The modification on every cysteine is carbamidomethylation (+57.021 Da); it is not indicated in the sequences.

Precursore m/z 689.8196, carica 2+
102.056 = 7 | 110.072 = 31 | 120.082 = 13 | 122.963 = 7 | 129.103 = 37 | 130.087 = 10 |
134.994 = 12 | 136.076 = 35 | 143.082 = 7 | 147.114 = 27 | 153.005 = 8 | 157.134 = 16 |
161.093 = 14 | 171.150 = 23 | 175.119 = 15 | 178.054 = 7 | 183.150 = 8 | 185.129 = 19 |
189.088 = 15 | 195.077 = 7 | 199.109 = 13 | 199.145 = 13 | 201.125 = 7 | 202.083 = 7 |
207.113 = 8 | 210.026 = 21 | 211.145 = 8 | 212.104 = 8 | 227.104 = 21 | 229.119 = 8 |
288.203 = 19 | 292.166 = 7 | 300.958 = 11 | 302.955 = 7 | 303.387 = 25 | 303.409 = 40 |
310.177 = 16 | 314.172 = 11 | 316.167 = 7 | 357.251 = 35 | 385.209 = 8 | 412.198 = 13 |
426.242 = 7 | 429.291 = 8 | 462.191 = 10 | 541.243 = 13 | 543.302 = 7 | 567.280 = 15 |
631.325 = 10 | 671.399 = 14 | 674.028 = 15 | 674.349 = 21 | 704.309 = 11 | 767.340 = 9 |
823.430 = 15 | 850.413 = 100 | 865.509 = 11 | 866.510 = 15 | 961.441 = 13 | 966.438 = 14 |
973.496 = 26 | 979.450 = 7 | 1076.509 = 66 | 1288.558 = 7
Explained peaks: 147.114 -> y1; 310.177 -> y2; 567.280 -> y4; 850.413 -> y6; 979.450 -> y7; 1076.509 -> y8; 189.088 -> b2; 129.103 -> y1-H2O; 130.087 -> y1-NH3; 292.166 -> y2-H2O; 961.441 -> y7-H2O; 161.093 -> a2; 412.198 -> internal PWQ; 541.243 -> internal EPWQ; 704.309 -> internal PWQEY; 767.340 -> internal PEPWQE; 102.056 -> imm(E); 136.076 -> imm(Y)
What it could be:
* TSNPEPWQEYK [very strong, 99%]
Mods: none
Chemical formula: C62H87N15O21
Calculated monoisotopic mass: 1377.6201 Da
Bonds covered: 7 of 10
Source protein: GEO09626p1 (ND-MLRQ, Q8SYJ2)
Organism: Drosophila melanogaster
Neutral mass: 1377.625 Da
Stretches of unproven order: T1-S2, P6-W7, Q8-E9

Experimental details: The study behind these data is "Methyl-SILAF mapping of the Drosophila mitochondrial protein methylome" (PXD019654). Organism of origin: Drosophila melanogaster. Protein cleavage by trypsin. Acquired with HCD fragmentation.